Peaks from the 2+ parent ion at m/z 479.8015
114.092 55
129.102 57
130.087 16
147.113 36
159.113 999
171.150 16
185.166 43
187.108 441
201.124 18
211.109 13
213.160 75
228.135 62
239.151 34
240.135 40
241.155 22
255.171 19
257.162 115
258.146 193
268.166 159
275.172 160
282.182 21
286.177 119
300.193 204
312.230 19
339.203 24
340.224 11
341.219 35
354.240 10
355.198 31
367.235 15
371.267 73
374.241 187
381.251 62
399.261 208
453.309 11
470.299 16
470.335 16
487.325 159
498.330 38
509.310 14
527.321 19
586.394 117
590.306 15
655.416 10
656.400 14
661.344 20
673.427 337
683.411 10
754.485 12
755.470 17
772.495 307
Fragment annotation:
* 374.241 = y3
* 487.325 = y4
* 586.394 = y5
* 673.427 = y6
* 286.177 = b3
* 114.092 = y1-H2O
* 228.135 = y2-H2O
* 470.299 = y4-NH3
* 655.416 = y6-H2O
* 656.400 = y6-NH3
* 268.166 = b3-H2O
* 355.198 = b4-H2O
* 282.182 = int(ISV-H2O)
* 300.193 = int(ISV)
Match: TAISVIKNL [99%]
Formula: C43H79N11O13
Theoretical neutral mass: 957.5859 Da
Precursor error: +2.7 ppm
Explained intensity: 32%
Taxon: Homo sapiens
Neutral mass: 957.588 Da
Order taken from the database: T1-I3, K7-L9

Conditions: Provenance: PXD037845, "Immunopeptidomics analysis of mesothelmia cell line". Organism of origin: Homo sapiens. The peptides were not produced by a protease digestion step. Spectrometer: Orbitrap Fusion.